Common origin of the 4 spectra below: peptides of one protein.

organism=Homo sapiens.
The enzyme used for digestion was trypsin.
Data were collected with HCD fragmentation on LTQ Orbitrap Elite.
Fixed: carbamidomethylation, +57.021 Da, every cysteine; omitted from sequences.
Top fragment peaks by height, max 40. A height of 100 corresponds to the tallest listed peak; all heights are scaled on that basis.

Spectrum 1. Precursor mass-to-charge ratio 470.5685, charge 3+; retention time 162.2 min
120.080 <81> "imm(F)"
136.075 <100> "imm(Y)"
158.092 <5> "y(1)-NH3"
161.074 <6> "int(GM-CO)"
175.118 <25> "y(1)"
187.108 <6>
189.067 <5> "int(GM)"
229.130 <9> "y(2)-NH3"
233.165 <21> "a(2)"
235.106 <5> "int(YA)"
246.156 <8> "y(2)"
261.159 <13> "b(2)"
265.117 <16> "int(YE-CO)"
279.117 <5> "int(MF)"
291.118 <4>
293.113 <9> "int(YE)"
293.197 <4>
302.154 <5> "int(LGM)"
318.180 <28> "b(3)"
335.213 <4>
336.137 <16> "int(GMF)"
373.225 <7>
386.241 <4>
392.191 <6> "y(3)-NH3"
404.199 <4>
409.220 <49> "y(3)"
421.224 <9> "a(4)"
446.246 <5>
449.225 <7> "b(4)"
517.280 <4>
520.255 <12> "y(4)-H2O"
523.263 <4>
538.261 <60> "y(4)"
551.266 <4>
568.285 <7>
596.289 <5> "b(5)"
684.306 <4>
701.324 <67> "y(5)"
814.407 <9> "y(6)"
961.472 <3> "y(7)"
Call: FLGMFLYEYAR (confident)

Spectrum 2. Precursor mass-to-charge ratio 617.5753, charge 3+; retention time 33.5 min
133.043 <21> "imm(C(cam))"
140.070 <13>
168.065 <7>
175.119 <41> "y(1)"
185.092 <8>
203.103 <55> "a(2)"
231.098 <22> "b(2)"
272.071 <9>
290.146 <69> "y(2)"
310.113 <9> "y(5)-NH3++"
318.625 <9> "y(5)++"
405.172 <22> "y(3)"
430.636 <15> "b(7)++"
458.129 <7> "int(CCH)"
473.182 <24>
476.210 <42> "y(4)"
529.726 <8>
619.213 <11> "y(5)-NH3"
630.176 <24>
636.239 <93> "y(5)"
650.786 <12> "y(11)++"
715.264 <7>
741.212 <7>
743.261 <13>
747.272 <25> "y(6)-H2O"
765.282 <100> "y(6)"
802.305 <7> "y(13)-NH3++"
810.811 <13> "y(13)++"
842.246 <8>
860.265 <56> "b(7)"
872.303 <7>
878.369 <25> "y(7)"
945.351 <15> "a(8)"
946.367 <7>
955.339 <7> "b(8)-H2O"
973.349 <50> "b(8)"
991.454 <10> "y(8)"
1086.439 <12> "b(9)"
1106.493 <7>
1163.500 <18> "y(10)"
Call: TECCHGDLLECADDR (confident)

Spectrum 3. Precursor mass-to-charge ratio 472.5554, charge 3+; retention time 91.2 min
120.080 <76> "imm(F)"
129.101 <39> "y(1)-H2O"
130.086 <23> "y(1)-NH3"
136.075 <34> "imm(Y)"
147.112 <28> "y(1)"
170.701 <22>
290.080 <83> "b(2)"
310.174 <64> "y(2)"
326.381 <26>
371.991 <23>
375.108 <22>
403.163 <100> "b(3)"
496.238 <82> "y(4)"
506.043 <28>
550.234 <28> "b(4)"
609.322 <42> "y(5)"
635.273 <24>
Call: CELFEQLGEYK (confident)

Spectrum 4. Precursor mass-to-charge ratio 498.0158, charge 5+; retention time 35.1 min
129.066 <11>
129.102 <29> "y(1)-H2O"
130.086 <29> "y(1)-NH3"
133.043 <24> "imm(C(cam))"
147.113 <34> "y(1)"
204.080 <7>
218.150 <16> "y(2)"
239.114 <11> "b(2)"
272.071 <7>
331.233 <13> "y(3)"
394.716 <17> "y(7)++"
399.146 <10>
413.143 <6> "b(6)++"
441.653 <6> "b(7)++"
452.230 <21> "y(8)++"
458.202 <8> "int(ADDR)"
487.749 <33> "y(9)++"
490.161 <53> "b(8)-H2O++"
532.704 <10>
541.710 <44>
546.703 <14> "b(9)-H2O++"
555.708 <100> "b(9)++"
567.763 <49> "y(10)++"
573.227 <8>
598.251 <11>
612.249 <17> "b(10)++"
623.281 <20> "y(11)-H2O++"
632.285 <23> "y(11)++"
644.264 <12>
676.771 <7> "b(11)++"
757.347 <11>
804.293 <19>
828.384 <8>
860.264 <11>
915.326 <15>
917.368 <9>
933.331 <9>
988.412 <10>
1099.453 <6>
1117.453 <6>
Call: HTECCHGDLLECADDRADLAK (confident)

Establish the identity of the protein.
Albumin (ALB, P02768).

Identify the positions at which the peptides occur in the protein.
HTECCHGDLLECADDRADLAK (266-286), TECCHGDLLECADDR (267-281), FLGMFLYEYAR (350-360), CELFEQLGEYK (416-426).

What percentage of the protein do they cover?
43 out of 609 residues (7%).